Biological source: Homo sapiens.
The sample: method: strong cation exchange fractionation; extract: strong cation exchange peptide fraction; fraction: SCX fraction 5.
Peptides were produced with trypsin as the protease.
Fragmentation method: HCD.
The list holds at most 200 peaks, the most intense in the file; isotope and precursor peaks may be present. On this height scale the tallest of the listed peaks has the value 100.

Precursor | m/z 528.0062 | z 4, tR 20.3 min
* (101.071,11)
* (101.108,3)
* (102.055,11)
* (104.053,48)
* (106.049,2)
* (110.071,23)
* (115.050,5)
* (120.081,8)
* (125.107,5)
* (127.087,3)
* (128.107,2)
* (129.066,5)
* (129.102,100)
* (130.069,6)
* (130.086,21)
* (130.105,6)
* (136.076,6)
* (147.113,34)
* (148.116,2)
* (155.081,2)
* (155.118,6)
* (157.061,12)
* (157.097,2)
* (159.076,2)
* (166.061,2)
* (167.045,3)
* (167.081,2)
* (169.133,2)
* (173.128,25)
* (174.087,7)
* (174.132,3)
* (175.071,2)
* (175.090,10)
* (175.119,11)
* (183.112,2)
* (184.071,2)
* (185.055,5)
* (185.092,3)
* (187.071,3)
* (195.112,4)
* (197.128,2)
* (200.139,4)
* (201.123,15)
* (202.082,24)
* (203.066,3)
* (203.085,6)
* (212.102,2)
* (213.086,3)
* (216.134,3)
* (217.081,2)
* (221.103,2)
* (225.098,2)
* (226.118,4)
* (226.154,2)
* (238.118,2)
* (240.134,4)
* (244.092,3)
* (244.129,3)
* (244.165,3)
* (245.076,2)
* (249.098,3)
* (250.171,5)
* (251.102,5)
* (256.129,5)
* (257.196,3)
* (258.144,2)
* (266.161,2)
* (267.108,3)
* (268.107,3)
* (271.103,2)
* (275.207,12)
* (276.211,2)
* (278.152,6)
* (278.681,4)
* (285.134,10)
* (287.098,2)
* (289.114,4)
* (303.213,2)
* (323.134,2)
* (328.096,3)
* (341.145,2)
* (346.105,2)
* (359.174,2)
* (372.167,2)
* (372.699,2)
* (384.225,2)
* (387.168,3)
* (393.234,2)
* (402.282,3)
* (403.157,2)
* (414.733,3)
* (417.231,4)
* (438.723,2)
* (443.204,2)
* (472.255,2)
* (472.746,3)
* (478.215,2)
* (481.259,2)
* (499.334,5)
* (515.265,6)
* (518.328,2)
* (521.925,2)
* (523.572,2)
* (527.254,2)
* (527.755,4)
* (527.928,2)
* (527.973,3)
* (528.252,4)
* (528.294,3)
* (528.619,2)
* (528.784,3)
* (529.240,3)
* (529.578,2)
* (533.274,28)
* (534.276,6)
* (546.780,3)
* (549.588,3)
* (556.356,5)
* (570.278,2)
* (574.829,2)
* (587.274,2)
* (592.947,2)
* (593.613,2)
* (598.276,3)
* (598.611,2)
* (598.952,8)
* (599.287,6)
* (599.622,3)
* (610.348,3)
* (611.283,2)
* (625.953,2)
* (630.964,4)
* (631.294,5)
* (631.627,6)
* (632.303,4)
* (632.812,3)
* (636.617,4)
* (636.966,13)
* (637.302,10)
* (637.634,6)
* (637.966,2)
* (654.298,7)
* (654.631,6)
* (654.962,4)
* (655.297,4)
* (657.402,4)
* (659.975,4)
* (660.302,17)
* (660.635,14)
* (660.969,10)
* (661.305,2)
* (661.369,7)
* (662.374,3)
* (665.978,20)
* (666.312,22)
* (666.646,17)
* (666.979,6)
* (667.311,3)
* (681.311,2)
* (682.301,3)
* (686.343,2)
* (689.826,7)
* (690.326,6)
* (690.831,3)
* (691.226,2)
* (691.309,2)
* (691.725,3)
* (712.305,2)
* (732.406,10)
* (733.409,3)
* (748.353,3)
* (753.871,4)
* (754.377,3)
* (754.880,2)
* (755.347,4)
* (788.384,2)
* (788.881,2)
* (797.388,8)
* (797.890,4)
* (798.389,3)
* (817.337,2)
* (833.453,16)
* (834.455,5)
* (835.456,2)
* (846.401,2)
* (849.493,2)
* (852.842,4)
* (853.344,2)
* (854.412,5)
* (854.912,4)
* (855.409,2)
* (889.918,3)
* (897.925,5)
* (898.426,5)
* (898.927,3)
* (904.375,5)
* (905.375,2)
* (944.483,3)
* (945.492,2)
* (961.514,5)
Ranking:
* LSNSNSKDGNMQTAKPSAMK, probability 0.99
Elemental formula: C84H145N27O32S2
Theoretical neutral mass: 2107.9990 Da
Precursor mass error: -1.6 ppm
Protein's organism: Homo sapiens
Order taken from the database: G9-N10, P16-A18
Peak assignments: 147.113 y1+, 278.152 y2+, 533.274 y5+, 661.369 y6+, 732.406 y7+, 833.453 y8+, 417.231 y8++, 961.514 y9+, 481.259 y9++, 546.780 y10++, 689.826 y13++, 753.871 y14++, 797.388 y15++, 854.412 y16++, 897.925 y17++, 598.952 y17+++, 636.966 y18+++, 665.978 y19+++, 201.123 b2+, 846.401 b8+, 129.102 y1-H2O+, 130.086 y1-NH3+, 515.265 y5-H2O+, 944.483 y9-NH3+, 472.255 y9-H2O++, 472.746 y9-NH3++, 681.311 y13-NH3++, 788.384 y15-H2O++, 183.112 b2-H2O+, 443.204 b9-H2O++, 173.128 a2+, 238.118 int. PSA-H2O, 256.129 int. PSA, 271.103 int. SNS-H2O, 287.098 int. DGN, 289.114 int. SNS, 384.225 int. AKPS, 387.168 int. PSAM, 403.157 int. SNSN, 101.071 imm. Q, 101.108 imm. K, 104.053 imm. M, 130.105 y1-H2O+ 13C, 148.116 y1+ 13C, 174.132 a2+ 13C, 534.276 y5+ 13C, 599.287 y17+++ 13C, 599.622 y17+++ 13C2, 637.302 y18+++ 13C, 637.634 y18+++ 13C2, 637.966 y18+++ 13C3, 662.374 y6+ 13C, 666.312 y19+++ 13C, 666.646 y19+++ 13C2, 666.979 y19+++ 13C3, 690.326 y13++ 13C, 690.831 y13++ 13C2, 733.409 y7+ 13C, 754.377 y14++ 13C, 754.880 y14++ 13C2, 788.881 y15-H2O++ 13C, 797.890 y15++ 13C, 798.389 y15++ 13C2, 834.455 y8+ 13C, 835.456 y8+ 13C2, 854.912 y16++ 13C, 855.409 y16++ 13C2, 898.426 y17++ 13C, 898.927 y17++ 13C2, 945.492 y9-NH3+ 13C